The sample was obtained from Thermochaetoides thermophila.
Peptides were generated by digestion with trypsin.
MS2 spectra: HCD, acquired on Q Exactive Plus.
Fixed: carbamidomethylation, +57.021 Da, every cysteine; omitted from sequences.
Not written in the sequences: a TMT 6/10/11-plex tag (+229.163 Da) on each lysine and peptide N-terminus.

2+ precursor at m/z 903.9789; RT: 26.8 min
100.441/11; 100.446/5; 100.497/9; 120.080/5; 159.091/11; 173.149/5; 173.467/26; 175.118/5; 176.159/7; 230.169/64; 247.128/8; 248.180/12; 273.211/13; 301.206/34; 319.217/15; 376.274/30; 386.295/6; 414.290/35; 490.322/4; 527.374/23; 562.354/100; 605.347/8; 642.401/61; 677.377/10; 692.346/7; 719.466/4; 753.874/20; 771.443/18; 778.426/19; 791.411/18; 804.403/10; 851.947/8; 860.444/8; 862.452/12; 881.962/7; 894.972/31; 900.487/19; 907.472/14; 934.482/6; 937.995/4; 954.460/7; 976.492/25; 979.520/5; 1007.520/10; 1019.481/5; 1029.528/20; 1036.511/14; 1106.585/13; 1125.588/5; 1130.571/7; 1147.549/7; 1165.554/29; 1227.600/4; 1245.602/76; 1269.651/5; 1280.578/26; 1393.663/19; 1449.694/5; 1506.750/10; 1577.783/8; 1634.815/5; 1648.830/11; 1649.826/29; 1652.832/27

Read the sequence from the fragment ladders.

In neutral form, the 2+ precursor at m/z 903.9789 has a mass of 1805.943 Da.

y series read C-terminus first; origin at water plus a proton (19.018):
y1 376.274: +357.256 = K(+229.16)
y2 562.354: +186.080 = W
y3 677.377: +115.023 = D
y4 778.426: +101.049 = T
y5 907.472: +129.046 = E
y6 1036.511: +129.039 = E
y7 1165.554: +129.043 = E
y8 1280.578: +115.024 = D
y9 1393.663: +113.085 = L/I
y10 1506.750: +113.087 = L/I
What is left from the last y ion to MH+: 300.20 = A with the terminal +229.16

The b ions, taken from the N-terminus, build up from a proton (1.007):
b1 301.206: +300.199 = A with the terminal +229.16
b2 414.290: +113.084 = L/I
b3 527.374: +113.084 = L/I
b4 642.401: +115.027 = D
b5 771.443: +129.042 = E
b6 900.487: +129.044 = E
b7 1029.528: +129.041 = E
b8 1130.571: +101.043 = T
b9 1245.602: +115.031 = D
Subtract the last b ion from the whole peptide (MH+, less water): 543.34 = a gap that could be K(+229.16) + W

The peptide ALLDEEETDWK is the match, with a theoretical mass of 1805.945 Da. The steps do not tell L from I, so the letters chosen there are not shown by the ladders.

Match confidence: 99%
Labelled peaks: 159.09 [imm. W], 230.17 [intact tag], 273.21 [a1], 301.21 [b1], 376.27 [y1], 386.30 [a2], 414.29 [b2], 527.37 [b3], 562.35 [y2], 642.40 [b4], 677.38 [y3], 753.87 [y10 2+], 771.44 [b5], 778.43 [y4], 894.97 [parent-H2O 2+], 900.49 [b6], 907.47 [y5], 1019.48 [y6-NH3], 1029.53 [b7], 1036.51 [y6], 1130.57 [b8], 1147.55 [y7-H2O], 1165.55 [y7], 1227.60 [b9-H2O], 1245.60 [b9], 1280.58 [y8], 1393.66 [y9], 1506.75 [y10]